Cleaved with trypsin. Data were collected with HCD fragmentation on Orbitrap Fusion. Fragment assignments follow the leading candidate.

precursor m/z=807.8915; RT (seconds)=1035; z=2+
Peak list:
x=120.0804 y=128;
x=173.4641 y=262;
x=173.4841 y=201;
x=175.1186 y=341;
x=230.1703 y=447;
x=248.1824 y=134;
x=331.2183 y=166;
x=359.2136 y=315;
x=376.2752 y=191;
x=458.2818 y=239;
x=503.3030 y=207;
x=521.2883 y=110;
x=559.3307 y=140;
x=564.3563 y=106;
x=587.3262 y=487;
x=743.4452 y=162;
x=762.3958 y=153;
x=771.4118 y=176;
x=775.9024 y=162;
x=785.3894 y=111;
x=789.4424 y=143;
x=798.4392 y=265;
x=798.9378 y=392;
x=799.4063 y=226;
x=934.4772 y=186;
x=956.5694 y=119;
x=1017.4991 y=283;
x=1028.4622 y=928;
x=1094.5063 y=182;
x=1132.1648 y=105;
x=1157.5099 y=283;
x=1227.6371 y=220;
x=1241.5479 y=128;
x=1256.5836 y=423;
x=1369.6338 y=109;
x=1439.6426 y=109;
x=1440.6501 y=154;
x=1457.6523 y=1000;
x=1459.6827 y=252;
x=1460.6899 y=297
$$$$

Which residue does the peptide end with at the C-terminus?
Residue: arginine (R).

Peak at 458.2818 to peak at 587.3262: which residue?
The residue matching the gap of 129.0444 is glutamate (E), residue mass 129.0426.

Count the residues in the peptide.
11 residues long.

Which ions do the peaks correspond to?
175.1186  y1
521.2883  y4
1028.4622  y8
1157.5099  y9
1256.5836  y10
359.2136  b1
458.2818  b2
587.3262  b3
771.4118  b5
934.4772  b6
1094.5063  b7
1369.6338  b9
331.2183  a1
559.3307  a3
120.0804  immonium F
230.1703  tag ion

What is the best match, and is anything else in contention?
(tmt)-EVEPSYC(cam)FQAR (0.99)

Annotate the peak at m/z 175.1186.
m/z 175.1186 corresponds to y1, i.e. the last residue (R), charge 1+.

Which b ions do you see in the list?
b1, b2, b3, b5, b6, b7 and b9.